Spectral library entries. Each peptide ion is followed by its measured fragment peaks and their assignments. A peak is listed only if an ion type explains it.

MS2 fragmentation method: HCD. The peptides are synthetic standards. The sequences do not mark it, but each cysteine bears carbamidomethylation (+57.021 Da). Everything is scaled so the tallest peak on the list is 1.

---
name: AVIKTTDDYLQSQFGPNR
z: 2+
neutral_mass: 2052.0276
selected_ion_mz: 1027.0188
mass: [143.118,171.113,175.119,230.150,242.186,284.197,343.234,369.189,386.214,412.292,426.210,443.236,446.226,495.329,513.342,573.278,590.305,614.384,718.362,729.411,788.364,805.397,844.443,876.422,876.916,885.427,915.449,916.430,933.455,941.968,942.475,1018.018,1018.515,1046.538,1209.599,1324.627,1439.656,1523.669,1540.701,1641.751,1752.833,1769.856,1882.922]
h: [0.28,0.44,0.12,0.05,0.57,0.15,0.07,0.05,0.12,0.07,0.35,0.33,0.08,0.08,0.19,0.05,0.25,0.04,0.15,0.09,0.05,0.45,0.06,0.05,0.08,0.30,0.06,0.11,0.49,0.10,0.13,0.05,0.08,0.35,0.64,0.50,0.42,0.04,0.69,1.00,0.04,0.23,0.04]
annotation: ["a2","b2","y1","int(KT)","int(IK)","b3","int(IKT)","y3-NH3","y3","b4","y4-NH3","y4","int(KTTD)","b5-H2O","b5","y5-NH3","y5","b6","y6","b7","y7-NH3","y7","b8","y15-H2O++","y15-NH3++","y15++","y8-H2O","y8-NH3","y8","y16++","y16++ 13C","precursor-H2O++","precursor-NH3++","y9","y10","y11","y12","y13-NH3","y13","y14","y15-NH3","y15","y16"]
ID confidence: 99%

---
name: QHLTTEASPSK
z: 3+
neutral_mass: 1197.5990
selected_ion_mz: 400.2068
mass: [102.055,129.102,147.113,159.076,166.102,185.092,203.102,209.618,231.627,234.145,248.114,249.098,266.125,282.150,313.186,331.197,362.182,379.208,418.230,462.247,463.230,471.259,480.261,489.266,563.293,581.303,600.296,618.310,692.336,710.348,719.355]
h: [0.27,0.25,0.16,0.08,0.10,0.15,0.08,0.08,0.08,0.17,0.09,0.16,0.09,0.10,0.11,1.00,0.11,0.17,0.64,0.13,0.11,0.17,0.14,0.88,0.20,0.14,0.29,0.34,0.09,0.21,0.08]
annotation: ["Imm-E","y1-H2O","y1","int(AS)","y3++","int(SP)","int(TT)","y4++","b4-H2O++","y2","b2-H2O","b2-NH3","b2","b5-H2O++","y3-H2O","y3","b3-NH3","b3","y4","b4-H2O","b4-NH3","y5-H2O","b4","y5","b5-H2O","b5","y6-H2O","y6","b6-H2O","b6","y7"]
ID confidence: 99%

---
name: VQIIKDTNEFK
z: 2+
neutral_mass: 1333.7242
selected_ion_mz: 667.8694
mass: [120.081,129.103,130.086,147.113,199.180,200.138,211.108,227.175,228.134,242.187,276.169,294.181,341.219,423.226,426.311,441.223,454.302,497.768,521.285,537.267,554.307,582.395,594.821,609.335,609.821,618.335,638.318,658.869,659.362,697.425,735.325,753.345,881.439,912.516,994.521,1024.537,1041.557,1107.606,1188.620]
h: [0.05,0.08,0.03,0.16,0.02,0.04,0.11,0.02,1.00,0.02,0.02,0.57,0.60,0.02,0.04,0.02,0.18,0.02,0.05,0.03,0.54,0.03,0.02,0.04,0.11,0.32,0.19,0.18,0.32,0.15,0.04,0.28,0.33,0.02,0.36,0.02,0.24,0.41,0.08]
annotation: ["Imm-F","y1-H2O","y1-NH3","y1","int(II-CO)","a2","b2-NH3","int(II)","b2","int(IK)","y2-H2O","y2","b3","y3","a4","y7++","b4","y8++","b9++","y4","y9++","b5","b10++","y10-H2O++","y10-NH3++","y10++","y5","precursor-H2O++","precursor-NH3++","b6","y6-H2O","y6","y7","b8","y8","b9-NH3","b9","y9","b10"]
ID confidence: 99%